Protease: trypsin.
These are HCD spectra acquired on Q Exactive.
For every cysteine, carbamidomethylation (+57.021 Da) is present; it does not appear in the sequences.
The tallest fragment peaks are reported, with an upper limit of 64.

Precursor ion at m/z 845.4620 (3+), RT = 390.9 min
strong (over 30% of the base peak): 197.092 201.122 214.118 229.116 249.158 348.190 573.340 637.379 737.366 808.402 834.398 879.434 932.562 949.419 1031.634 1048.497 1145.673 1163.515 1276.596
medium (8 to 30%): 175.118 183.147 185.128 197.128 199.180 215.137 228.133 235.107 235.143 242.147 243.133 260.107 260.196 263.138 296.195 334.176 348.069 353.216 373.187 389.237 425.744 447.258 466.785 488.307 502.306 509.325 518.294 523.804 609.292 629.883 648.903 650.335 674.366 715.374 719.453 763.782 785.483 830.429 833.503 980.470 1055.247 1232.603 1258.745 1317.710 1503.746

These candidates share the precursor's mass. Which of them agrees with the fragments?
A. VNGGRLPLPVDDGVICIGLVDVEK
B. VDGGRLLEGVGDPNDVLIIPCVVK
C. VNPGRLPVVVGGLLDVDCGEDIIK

C, peptide VNPGRLPVVVGGLLDVDCGEDIIK. Series b and y, matched ions: 2 for A, 0 for B and 19 for C.

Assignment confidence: 99%
Ion assignments: y2 at 260.20 | y4 at 488.31 | y6 at 674.37 | y7 at 834.40 | y8 at 949.42 | y9 at 1048.50 | y10 at 1163.52 | y11 at 1276.60 | y14 at 1503.75 | b2 at 214.12 | b6 at 637.38 | b8 at 833.50 | b9 at 932.56 | b9 2+ at 466.79 | b10 at 1031.63 | b12 at 1145.67 | b12 2+ at 573.34 | b13 at 1258.75 | b13 2+ at 629.88 | b2-NH3 at 197.09 | PV internal at 197.13 | LD-CO internal at 201.12 | GGL internal at 228.13 | LD internal at 229.12 | PVV internal at 296.20